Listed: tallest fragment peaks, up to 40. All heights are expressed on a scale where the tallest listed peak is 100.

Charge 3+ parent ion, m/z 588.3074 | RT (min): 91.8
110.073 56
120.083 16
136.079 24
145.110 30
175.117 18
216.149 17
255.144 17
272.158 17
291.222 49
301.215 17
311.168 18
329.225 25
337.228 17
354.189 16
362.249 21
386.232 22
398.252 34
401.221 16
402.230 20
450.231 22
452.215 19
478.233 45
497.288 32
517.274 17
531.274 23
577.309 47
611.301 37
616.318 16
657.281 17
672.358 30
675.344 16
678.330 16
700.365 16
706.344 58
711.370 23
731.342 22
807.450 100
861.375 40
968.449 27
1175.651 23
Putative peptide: [+144.1021]-ALC[+45.9877]VELHPVNPQPR
Conf.: confident
Molecular formula: C74[13C]3H127N22[15N]O20S2 | Share of listed intensity explained: 43% | Bond coverage: 8 of 13 | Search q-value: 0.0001 | Precursor neutral mass: 1761.900 Da
What each peak is: {"y7": 807.450, "b5": 706.344, "immonium H": 110.073, "b4": 577.309, "b3": 478.233, "y4": 497.288, "intact tag": 145.110, "b2": 329.225, "a3": 450.231, "y1": 175.117, "b1": 216.149, "y2-NH3": 255.144}

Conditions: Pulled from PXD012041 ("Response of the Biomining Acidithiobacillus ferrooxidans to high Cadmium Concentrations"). Sample source (organism): Acidithiobacillus ferrooxidans ATCC 53993. The protein sample was treated with trypsin for digestion. Mass spectrometer: TripleTOF 5600.